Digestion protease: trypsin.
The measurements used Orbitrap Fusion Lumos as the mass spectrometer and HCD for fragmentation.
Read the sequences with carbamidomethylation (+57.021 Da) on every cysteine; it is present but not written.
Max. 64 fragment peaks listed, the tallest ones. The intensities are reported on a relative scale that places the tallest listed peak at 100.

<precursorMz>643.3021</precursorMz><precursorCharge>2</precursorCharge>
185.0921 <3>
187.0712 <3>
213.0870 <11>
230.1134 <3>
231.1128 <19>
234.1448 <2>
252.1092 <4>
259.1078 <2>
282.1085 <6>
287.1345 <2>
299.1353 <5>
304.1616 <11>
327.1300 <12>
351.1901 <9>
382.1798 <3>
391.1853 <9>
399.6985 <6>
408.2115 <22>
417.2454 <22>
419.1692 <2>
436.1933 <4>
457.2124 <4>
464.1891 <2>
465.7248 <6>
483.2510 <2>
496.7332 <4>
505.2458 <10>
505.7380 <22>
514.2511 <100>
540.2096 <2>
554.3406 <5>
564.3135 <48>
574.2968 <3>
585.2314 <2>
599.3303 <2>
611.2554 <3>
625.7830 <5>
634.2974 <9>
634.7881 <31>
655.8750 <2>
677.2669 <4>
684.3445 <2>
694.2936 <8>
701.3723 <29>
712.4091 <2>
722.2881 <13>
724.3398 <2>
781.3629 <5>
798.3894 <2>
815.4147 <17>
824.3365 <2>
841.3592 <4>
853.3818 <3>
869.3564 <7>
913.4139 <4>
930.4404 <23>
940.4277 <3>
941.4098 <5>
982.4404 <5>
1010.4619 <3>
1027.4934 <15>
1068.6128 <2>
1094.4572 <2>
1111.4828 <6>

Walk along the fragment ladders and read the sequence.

Precursor at m/z 643.3021 and 2+, hence neutral mass 1284.590 Da.

y fragments, read from the C-terminus, starting with one water and one proton (19.018):
y2 304.1616: +285.1438 = a gap that fits E + R, or V + W (order open)
y3 417.2454: +113.0838 = L/I
y4 564.3135: +147.0681 = F
y5 701.3723: +137.0588 = H
y6 815.4147: +114.0424 = N
y7 930.4404: +115.0257 = D
y8 1027.4934: +97.0530 = P
Between the last y ion and the whole peptide (MH+): 258.10 = tentatively E + E

We read the b series from the N-terminus, starting from a proton (1.007):
b2 259.1078: +258.1005 = tentatively E + E
b? 585.2314: +326.1236 = tentatively Y + Y
b? 722.2881: +137.0567 = H
b? 869.3564: +147.0683 = F
b? 982.4404: +113.0840 = L/I
b? 1111.4828: +129.0424 = E
From: last b ion; to: whole peptide (MH+ - H2O); difference: 156.10 = R

Reading, N- to C-terminus: (258.1005 Da)PDNHFLER (unresolved stretches are given as masses). Leu and Ile weigh the same, so both are written L.

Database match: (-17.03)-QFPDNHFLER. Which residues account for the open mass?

Gap 258.1005 -> (-17.03)-QF (258.100)
The peptide's calculated mass is 1284.589 Da.

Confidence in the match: 99%
What each peak is: 514.25 (y8++); 564.31 (y4+); 634.79 (prec-NH3++); 701.37 (y5+); 930.44 (y7+); 408.21 (y6++); 505.74 (y8-NH3++); 417.25 (y3+); 231.11 (a2+); 815.41 (y6+); 1027.49 (y8+); 722.29 (b6+); 327.13 (PDN internal); 304.16 (y2+); 213.09 (PD internal); 505.25 (y8-H2O++); 351.19 (y5++); 634.30 (prec-H2O++); 694.29 (a6+); 869.36 (b7+); 399.70 (y6-NH3++); 465.72 (y7++); 1111.48 (b9+); 982.44 (b8+); 913.41 (y7-NH3+); 841.36 (a7+); 457.21 (y7-NH3++); 252.11 (NH internal); 1010.46 (y8-NH3+); 611.26 (PDNHF internal); 185.09 (PD-CO internal); 798.39 (y6-NH3+); 464.19 (PDNH internal); 287.13 (y2-NH3+); 684.34 (y5-NH3+); 724.34 (PDNHFL internal); 585.23 (b5+); 1094.46 (b9-NH3+); 259.11 (b2+)